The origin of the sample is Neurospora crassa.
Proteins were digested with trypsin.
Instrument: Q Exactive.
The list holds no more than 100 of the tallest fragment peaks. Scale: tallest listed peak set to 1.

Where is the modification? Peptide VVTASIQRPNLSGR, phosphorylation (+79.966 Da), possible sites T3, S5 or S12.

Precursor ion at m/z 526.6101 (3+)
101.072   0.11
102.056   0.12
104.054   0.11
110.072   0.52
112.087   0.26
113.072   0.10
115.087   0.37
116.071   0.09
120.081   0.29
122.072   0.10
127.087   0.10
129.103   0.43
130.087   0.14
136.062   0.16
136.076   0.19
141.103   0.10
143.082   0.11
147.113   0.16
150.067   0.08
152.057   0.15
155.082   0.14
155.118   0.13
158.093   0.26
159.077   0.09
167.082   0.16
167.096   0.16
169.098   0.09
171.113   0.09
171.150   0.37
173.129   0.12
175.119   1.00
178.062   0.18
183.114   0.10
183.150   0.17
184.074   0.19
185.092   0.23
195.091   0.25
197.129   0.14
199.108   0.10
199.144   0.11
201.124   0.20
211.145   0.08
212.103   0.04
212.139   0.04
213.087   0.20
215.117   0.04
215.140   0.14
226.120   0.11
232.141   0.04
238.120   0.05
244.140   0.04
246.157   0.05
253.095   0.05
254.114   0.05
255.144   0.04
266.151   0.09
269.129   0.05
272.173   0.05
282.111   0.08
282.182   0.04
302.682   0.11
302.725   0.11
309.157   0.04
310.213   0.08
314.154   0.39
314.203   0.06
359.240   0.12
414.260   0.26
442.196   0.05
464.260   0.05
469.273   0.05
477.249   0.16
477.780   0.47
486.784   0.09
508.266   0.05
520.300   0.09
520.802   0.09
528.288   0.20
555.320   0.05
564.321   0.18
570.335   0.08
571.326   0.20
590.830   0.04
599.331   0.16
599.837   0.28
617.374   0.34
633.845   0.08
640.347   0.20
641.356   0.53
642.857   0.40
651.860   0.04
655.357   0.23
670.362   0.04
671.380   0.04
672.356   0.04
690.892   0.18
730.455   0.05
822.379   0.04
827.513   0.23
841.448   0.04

Ion evidence (y10++ at 564.321 and y11++ at 599.837) fits T3, not S5. Ion(s) y9++ at 520.802, y10++ at 564.321 and y11++ at 599.837: match for T3, no match for S12. The modification is assigned to T3: VVT[+79.9663]ASIQRPNLSGR.

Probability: 95%
Ions assigned:
m/z 101.072: imm(Q)
m/z 112.087: imm(R-NH3)
m/z 158.093: y1-NH3
m/z 171.150: a2
m/z 175.119: y1
m/z 199.144: b2
m/z 215.117: y2-NH3
m/z 232.141: y2
m/z 282.182: b3-H3PO4
m/z 464.260: y8++
m/z 520.802: y9++
m/z 528.288: y5-H2O
m/z 564.321: y10++
m/z 590.830: y11-H2O++
m/z 599.837: y11++
m/z 641.356: y12-H3PO4++
m/z 690.892: y13-H3PO4++